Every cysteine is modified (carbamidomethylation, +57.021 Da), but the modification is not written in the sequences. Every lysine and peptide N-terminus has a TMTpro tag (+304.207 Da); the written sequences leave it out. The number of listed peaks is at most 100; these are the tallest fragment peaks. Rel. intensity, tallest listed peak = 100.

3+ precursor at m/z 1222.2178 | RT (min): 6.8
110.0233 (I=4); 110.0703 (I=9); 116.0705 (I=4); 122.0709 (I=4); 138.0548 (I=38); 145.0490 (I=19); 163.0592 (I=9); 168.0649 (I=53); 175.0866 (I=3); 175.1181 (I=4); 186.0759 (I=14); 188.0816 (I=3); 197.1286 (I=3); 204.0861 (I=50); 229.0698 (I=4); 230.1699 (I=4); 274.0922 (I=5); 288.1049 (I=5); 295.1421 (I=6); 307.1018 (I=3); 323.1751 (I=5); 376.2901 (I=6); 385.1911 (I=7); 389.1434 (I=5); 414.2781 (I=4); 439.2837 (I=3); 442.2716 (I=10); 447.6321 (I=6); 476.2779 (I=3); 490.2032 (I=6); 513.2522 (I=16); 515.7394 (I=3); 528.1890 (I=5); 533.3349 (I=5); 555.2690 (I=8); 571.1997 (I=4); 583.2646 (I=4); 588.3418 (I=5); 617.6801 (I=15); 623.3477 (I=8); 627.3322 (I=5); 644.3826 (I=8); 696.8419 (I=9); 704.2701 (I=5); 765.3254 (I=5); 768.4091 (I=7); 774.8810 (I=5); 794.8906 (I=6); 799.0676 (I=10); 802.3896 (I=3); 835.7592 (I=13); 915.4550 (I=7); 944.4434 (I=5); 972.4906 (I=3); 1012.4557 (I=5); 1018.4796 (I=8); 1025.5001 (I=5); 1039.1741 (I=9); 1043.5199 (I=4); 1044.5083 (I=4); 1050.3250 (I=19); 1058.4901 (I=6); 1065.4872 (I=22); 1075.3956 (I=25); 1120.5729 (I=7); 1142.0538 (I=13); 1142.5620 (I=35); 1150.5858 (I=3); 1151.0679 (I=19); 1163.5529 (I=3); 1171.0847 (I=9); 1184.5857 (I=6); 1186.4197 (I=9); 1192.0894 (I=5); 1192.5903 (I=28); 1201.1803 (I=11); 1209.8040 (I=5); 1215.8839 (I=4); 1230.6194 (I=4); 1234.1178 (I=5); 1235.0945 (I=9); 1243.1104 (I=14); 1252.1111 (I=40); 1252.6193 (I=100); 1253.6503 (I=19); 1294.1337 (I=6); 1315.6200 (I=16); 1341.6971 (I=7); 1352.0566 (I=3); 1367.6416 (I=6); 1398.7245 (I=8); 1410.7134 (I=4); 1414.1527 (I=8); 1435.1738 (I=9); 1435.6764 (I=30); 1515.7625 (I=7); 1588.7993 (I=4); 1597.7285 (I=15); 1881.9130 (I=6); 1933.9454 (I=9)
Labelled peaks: H immonium (110.0703), oxonium HexNAc fragment (138.0548), oxonium HexNAc-2H2O (168.0649), y1 (175.1181), oxonium HexNAc-H2O (186.0759), oxonium HexNAc (204.0861), b4-NH3++ (385.1911), a1 (414.2781), b1 (442.2716), y4 (476.2779), y8-H2O++ (513.2522), b7-NH3++ (515.7394), oxonium Hex2HexNAc (528.1890), y5 (623.3477), y10++ (627.3322), b11++ (774.8810), y7 (915.4550), y8-H2O (1025.5001), y8 (1043.5199), Y0++ (1150.5858), Y1++ (1252.1111), Y1++ M+1 (1252.6193), y10 (1253.6503)
Best match: HENTSSSPIQYEFSLTR carrying about 1362 Da of N-glycan of unsettled composition, taking the precursor as the M+2 isotope peak
Confidence: good, 90%

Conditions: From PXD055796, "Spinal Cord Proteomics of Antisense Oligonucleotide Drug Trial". Sampled organism(s): Homo sapiens. Sample conditions: run type: fraction series; material: spinal cord tissue; extract: high-pH reversed-phase peptide fraction; fraction: 58. Enzyme: trypsin. Peptides were fragmented with HCD and the spectra were recorded on Orbitrap Astral.